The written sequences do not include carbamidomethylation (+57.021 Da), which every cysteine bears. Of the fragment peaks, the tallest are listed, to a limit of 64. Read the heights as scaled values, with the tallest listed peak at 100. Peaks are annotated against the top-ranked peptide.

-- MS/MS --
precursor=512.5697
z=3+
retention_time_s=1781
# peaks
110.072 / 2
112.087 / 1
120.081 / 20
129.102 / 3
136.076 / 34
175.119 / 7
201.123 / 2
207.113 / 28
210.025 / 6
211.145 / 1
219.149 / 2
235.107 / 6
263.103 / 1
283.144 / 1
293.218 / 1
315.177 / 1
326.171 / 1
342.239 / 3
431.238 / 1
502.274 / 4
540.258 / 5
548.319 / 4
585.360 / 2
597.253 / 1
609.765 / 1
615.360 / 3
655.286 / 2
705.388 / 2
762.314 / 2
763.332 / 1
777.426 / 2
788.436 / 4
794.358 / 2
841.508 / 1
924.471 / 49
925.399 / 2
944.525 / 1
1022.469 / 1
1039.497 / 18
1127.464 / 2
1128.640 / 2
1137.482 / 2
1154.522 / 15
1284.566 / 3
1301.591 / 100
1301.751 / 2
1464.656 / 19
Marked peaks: y1 +R = 175.119, y4 +YMA = 540.258, y5 +D = 655.286, y7 +LR = 924.471, y8 +D = 1039.497, y9 +D = 1154.522, y10 +F = 1301.591, y11 +Y = 1464.656, b2 +AY = 235.107, y6-NH3 = 794.358, y8-NH3 = 1022.469, y10-NH3 = 1284.566, a2 = 207.113, int(FD) = 263.103, Imm-R-NH3 = 112.087, Imm-F = 120.081, Imm-Y = 136.076
Leading candidate: AYFDDLRDYMAR
Estimated confidence: 0.99
Explained intensity: 83%
Backbone bonds with an ion: 8 of 11
Source protein: HAM1-like N-terminal domain-containing protein (ACA1_113500, L8H497)
Protein positions: 368-379
Observed mass: 1534.687 Da
Order not fixed by the main ion series: L6-R7, Y9-A11

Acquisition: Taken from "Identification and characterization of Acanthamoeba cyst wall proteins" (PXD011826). Species sampled: Acanthamoeba castellanii str. Neff. The sample: strain: Neff; material: purified mature cyst walls. Digestion: trypsin.